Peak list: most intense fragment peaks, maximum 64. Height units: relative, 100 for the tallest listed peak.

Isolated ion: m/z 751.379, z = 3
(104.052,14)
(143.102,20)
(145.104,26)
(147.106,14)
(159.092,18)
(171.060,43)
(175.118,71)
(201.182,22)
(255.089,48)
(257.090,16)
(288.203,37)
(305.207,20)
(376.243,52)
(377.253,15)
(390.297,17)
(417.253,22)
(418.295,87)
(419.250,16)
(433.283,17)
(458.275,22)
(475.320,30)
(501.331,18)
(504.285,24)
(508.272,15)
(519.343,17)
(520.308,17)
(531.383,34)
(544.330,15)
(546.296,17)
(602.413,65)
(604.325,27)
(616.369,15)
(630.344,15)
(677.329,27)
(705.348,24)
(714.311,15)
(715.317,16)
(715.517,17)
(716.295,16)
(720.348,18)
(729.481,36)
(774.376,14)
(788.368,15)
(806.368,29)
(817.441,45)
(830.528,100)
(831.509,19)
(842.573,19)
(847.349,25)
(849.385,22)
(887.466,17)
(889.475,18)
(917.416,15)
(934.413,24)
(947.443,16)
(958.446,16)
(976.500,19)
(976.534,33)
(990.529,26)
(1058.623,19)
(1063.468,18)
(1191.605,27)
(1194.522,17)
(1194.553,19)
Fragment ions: 175.118 -> y1 +R, 288.203 -> y2 +I, 417.253 -> y3 +E, 546.296 -> y4 +E, 677.329 -> y5 +M, 806.368 -> y6 +E, 934.413 -> y7 +Q, 1063.468 -> y8 +E, 1194.522 -> y9 +M, 418.295 -> b1 +[iTRAQ8plex]-L, 531.383 -> b2 +L, 602.413 -> b3 +A, 830.528 -> b5 +LD, 1058.623 -> b7 +PM, 788.368 -> y6-H2O, 917.416 -> y7-NH3, 390.297 -> a1, 104.052 -> Imm-M
Top candidate: [iTRAQ8plex]-LLALDPMMEQEMEEIR
Reliability: 0.99
Molecular formula: C89[13C]7H162N23[15N]O31S3; Calculated monoisotopic mass: 2251.1205 Da; From protein: Serine/threonine-protein kinase 4 (Stk4, Q9JI11); Position in protein: 448-463; Precursor neutral mass: 2251.115 Da

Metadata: Organism of origin: Mus musculus. Experimental condition: material: cultured fibroblast cells; time: 24 h treatment; medium: DMEM with 10% fetal bovine serum; mixed in run: normal NIH-3T3 and Ras-transformed NIH-3T3 cells treated with vehicle (DMSO), geldanamycin, PU-H71 or pochoxime A. Enzyme used for proteolysis: trypsin. Instrument for these spectra: TripleTOF 5600.